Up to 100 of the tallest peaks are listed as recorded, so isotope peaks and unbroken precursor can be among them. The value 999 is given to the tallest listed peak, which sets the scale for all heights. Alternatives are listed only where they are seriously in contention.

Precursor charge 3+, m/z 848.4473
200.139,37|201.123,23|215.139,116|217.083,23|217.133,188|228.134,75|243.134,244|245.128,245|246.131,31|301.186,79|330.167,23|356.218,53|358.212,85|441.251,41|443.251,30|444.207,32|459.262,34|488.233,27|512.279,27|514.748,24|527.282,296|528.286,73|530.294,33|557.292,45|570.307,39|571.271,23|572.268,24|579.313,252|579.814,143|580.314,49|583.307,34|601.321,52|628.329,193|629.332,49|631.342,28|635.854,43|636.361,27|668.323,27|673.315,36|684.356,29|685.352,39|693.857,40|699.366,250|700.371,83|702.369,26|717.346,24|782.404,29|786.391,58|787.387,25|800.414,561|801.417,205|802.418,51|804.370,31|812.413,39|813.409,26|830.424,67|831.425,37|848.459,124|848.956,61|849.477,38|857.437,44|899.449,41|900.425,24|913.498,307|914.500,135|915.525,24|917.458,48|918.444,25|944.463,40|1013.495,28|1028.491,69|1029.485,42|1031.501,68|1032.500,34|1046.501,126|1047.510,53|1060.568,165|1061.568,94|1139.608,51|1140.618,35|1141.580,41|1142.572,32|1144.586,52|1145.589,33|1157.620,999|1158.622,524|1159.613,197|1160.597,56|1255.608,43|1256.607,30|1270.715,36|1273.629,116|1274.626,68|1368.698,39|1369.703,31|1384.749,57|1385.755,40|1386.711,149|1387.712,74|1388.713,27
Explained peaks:
301.186 → y3 +GPK
527.282 → y5 +PE
628.329 → y6 +T
699.366 → y7 +A
800.414 → y8 +T
913.498 → y9 +I
1060.568 → y10 +F
1157.620 → y11 +P
579.313 → y11²⁺
1270.715 → y12 +L
635.854 → y12²⁺
1384.749 → y13 +N
243.134 → b2 +IE
356.218 → b3 +L
443.251 → b4 +S
601.321 → b6 +SA
702.369 → b7 +T
830.424 → b8 +Q
917.458 → b9 +S
1046.501 → b10 +E
1273.629 → b12 +IN
1386.711 → b13 +L
782.404 → y8-H2O
1139.608 → y11-H2O
570.307 → y11-H2O²⁺
583.307 → b6-H2O
684.356 → b7-H2O
812.413 → b8-H2O
899.449 → b9-H2O
900.425 → b9-NH3
1028.491 → b10-H2O
1141.580 → b11-H2O
1255.608 → b12-H2O
1368.698 → b13-H2O
215.139 → a2
200.139 → int. IN-CO
201.123 → int. LS
217.083 → int. SE
217.133 → int. PF-CO
228.134 → int. IN
245.128 → int. PF
330.167 → int. ELS
358.212 → int. LPF
444.207 → int. SEIN
459.262 → int. PFIT
530.294 → int. PFITA
631.342 → int. PFITAT
246.131 → int. PF isotope
528.286 → y5 isotope
579.814 → y11²⁺ isotope
580.314 → y11²⁺ 2nd isotope
629.332 → y6 isotope
636.361 → y12²⁺ isotope
700.371 → y7 isotope
801.417 → y8 isotope
802.418 → y8 2nd isotope
813.409 → b8-H2O isotope
831.425 → b8 isotope
914.500 → y9 isotope
1029.485 → b10-H2O isotope
1047.510 → b10 isotope
1061.568 → y10 isotope
1140.618 → y11-H2O isotope
1158.622 → y11 isotope
1256.607 → b12-H2O isotope
1274.626 → b12 isotope
1369.703 → b13-H2O isotope
1385.755 → y13 isotope
1387.712 → b13 isotope
1388.713 → b13 2nd isotope
Proposed peptide: IELSSATQSEINLPFITATPEGPK (confident, 99%)
PTMs: none
Error: +1.3 ppm
Cleavages seen: 18 of 23
Measured neutral mass: 2542.320 Da
Residues the ladder does not order: I1-E2, S5-A6, P20-E21, G22-K24

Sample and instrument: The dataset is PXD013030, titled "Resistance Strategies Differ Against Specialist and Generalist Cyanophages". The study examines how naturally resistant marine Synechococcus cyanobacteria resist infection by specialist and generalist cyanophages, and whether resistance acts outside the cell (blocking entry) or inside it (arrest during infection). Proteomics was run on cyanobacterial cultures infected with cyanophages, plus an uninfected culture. Recorded for this sample: organism: Synechococcus; treatment: cyanophage infection. Digestion protease: trypsin. Spectra from Q Exactive, fragmentation method HCD.